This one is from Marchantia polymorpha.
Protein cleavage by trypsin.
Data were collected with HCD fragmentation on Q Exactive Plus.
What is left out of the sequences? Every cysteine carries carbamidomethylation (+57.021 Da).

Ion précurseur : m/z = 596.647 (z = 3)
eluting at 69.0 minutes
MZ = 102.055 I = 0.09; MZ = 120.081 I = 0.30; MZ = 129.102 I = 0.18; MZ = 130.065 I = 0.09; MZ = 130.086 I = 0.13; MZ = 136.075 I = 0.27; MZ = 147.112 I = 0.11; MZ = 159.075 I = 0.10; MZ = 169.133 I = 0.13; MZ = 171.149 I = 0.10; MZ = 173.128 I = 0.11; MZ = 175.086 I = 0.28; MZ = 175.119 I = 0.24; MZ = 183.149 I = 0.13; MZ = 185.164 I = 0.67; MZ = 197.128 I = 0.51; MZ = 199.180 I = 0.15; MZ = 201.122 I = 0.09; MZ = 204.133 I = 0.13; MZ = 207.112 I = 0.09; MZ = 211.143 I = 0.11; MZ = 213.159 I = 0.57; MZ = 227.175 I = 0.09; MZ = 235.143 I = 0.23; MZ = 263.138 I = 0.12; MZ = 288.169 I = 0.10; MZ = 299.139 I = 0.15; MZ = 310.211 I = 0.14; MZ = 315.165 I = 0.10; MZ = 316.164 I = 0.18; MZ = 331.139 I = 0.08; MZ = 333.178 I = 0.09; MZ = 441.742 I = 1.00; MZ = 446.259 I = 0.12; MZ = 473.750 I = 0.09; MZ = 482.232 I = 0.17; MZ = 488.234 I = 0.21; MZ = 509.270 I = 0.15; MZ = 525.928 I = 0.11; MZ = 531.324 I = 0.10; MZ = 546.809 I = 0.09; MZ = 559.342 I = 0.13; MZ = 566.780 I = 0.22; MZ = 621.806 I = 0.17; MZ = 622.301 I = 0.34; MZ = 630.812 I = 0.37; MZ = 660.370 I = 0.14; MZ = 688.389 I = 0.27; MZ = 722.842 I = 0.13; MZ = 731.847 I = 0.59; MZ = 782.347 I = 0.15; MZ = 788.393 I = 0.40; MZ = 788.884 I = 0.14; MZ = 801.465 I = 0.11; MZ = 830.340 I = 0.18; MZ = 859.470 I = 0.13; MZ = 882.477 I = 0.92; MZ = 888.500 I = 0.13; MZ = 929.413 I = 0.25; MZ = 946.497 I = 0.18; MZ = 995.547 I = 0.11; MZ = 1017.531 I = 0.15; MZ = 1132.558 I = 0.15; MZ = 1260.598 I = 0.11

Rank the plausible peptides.
#1 VLLW(ox)QDASAQEIKDR	highly likely, 90%

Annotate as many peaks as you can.
imm E at 102.055 | y1 at 175.119 | a2 at 185.164 | b2 at 213.159 | y8 2+ at 473.750 | y12 3+ at 488.234 | y9 2+ at 509.270 | y13 3+ at 525.928 | y4 at 531.324 | y10 2+ at 566.780 | y11-H2O 2+ at 621.806 | y11-NH3 2+ at 622.301 | y11 2+ at 630.812 | y5 at 660.370 | y12-H2O 2+ at 722.842 | y12 2+ at 731.847 | y13 2+ at 788.393 | y7 at 859.470 | y8 at 946.497 | y9 at 1017.531 | y10 at 1132.558 | y11 at 1260.598